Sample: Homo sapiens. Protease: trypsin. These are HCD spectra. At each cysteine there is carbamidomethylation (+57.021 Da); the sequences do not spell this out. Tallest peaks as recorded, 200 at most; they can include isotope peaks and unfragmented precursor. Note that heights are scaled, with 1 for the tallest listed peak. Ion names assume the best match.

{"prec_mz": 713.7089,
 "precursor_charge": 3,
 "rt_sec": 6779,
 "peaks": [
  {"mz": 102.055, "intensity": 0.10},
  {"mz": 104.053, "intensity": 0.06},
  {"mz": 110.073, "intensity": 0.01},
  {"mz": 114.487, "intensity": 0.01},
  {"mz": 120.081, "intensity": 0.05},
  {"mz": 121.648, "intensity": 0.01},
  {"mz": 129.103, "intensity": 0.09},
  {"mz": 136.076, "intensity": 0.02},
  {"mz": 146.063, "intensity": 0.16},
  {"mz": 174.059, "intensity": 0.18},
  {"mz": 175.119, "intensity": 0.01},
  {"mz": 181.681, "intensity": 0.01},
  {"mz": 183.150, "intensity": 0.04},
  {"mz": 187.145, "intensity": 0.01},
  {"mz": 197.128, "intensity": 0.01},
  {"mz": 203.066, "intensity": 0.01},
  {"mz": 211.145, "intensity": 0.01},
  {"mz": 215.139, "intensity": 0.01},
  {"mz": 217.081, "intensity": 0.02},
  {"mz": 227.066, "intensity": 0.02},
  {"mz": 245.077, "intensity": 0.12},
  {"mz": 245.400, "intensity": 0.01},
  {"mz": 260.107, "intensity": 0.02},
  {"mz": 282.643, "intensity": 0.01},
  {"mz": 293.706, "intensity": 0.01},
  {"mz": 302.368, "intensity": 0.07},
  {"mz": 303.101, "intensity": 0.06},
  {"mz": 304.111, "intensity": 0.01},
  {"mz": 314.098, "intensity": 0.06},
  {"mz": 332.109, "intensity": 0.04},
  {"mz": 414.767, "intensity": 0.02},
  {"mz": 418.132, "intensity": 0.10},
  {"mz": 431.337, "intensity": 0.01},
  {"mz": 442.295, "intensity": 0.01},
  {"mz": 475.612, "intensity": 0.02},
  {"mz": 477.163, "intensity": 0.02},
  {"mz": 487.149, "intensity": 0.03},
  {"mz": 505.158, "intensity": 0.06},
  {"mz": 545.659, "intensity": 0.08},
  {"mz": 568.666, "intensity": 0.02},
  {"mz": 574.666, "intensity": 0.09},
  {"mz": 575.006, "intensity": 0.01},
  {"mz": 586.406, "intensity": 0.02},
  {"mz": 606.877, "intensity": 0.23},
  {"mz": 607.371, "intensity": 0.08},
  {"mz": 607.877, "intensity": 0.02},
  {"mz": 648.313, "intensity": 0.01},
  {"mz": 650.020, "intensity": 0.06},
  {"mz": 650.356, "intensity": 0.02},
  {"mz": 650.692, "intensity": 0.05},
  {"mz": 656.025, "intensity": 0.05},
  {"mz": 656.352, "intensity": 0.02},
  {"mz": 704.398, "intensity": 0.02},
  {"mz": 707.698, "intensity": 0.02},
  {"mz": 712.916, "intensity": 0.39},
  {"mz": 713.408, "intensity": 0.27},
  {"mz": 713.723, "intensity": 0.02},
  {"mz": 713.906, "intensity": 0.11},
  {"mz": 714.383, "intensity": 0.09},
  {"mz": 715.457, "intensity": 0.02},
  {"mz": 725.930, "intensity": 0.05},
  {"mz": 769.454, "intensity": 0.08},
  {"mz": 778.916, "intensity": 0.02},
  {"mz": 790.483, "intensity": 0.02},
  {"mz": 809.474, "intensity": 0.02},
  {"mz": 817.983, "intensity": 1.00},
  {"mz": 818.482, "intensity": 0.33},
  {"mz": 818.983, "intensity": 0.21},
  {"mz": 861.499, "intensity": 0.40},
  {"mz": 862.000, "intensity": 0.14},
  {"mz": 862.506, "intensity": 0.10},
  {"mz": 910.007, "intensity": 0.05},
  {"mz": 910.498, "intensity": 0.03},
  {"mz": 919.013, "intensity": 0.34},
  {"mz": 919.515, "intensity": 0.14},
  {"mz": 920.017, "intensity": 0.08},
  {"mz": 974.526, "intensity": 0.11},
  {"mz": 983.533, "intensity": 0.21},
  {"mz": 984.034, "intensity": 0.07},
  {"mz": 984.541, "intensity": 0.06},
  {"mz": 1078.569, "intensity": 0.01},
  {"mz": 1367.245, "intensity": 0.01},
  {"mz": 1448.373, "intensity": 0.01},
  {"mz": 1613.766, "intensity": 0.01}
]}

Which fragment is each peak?
m/z 102.055: E immonium
m/z 104.053: M immonium
m/z 146.063: a1
m/z 174.059: b1
m/z 175.119: y1
m/z 183.150: internal-PL-CO
m/z 203.066: internal-DS
m/z 211.145: internal-PL
m/z 217.081: internal-ED-CO
m/z 227.066: internal-ED-H2O
m/z 245.077: internal-ED
m/z 293.706: y5++
m/z 303.101: b2
m/z 314.098: internal-EDS-H2O
m/z 332.109: internal-EDS
m/z 414.767: y7++
m/z 418.132: b3
m/z 477.163: a4
m/z 487.149: b4-H2O
m/z 505.158: b4
m/z 574.666: y15+++
m/z 575.006: y15+++ isotope
m/z 586.406: y5
m/z 606.877: y10++
m/z 656.025: y17+++
m/z 704.398: y12-NH3++
m/z 707.698: prec-H2O+++
m/z 769.454: y13++
m/z 809.474: y14-NH3++
m/z 817.983: y14++
m/z 818.482: y14++ isotope
m/z 818.983: y14++ 2nd isotope
m/z 861.499: y15++
m/z 862.000: y15++ isotope
m/z 862.506: y15++ 2nd isotope
m/z 910.007: y16-H2O++
m/z 919.013: y16++
m/z 919.515: y16++ isotope
m/z 920.017: y16++ 2nd isotope
m/z 974.526: y17-H2O++
m/z 983.533: y17++
m/z 984.034: y17++ isotope
m/z 984.541: y17++ 2nd isotope

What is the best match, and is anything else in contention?
1. (+42.01)-MEDSPLPDLRDIELKLGR (prob. 99%)